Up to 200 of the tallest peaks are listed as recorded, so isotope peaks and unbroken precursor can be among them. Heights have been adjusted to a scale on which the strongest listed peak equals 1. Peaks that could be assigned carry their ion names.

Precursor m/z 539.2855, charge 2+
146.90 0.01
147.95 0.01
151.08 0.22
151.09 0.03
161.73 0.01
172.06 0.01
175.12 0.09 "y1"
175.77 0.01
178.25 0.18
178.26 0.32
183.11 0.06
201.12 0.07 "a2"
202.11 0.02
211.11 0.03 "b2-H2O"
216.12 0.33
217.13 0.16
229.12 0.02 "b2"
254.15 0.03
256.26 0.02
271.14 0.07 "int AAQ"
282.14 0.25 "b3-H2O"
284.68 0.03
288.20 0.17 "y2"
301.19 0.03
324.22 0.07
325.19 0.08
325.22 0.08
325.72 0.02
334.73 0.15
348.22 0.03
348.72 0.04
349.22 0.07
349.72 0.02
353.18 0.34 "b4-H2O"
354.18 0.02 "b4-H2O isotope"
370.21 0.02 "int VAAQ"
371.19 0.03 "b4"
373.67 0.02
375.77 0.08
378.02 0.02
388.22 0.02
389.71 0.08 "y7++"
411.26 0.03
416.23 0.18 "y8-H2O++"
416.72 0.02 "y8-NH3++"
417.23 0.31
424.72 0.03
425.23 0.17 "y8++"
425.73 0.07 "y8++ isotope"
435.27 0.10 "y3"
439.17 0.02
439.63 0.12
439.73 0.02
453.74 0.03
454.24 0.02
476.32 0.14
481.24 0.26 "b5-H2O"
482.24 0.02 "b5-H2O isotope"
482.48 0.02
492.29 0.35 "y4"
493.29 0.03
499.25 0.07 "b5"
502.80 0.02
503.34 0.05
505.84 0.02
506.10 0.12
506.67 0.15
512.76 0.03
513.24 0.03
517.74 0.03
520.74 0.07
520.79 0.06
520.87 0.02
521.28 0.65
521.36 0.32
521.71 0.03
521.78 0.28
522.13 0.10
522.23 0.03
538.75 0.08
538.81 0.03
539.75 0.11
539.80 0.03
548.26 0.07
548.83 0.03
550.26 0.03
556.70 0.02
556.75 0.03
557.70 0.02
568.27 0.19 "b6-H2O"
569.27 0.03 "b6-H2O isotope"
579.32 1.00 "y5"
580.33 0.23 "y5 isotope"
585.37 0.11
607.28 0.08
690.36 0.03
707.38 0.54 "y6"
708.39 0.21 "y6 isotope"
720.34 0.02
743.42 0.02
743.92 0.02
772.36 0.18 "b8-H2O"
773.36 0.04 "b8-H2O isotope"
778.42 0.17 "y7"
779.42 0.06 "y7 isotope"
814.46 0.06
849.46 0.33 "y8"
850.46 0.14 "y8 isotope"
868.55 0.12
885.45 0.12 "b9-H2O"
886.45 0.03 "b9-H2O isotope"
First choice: EVAAQSGFIR
Match probability: 0.99
Modifications: none
Mass error: -4.6 ppm
Intensity explained: 49%
Bonds covered: 8 of 9
Protein's organism: Homo sapiens

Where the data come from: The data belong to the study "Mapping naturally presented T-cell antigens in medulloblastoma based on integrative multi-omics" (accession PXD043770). Species: Homo sapiens. Experimental condition: material: brain tumor tissue; clinical group: medulloblastoma; extract: HLA class I immunoprecipitation (W6/32). The samples were not digested with a protease. MS/MS on Orbitrap Fusion Lumos, fragmentation by CID.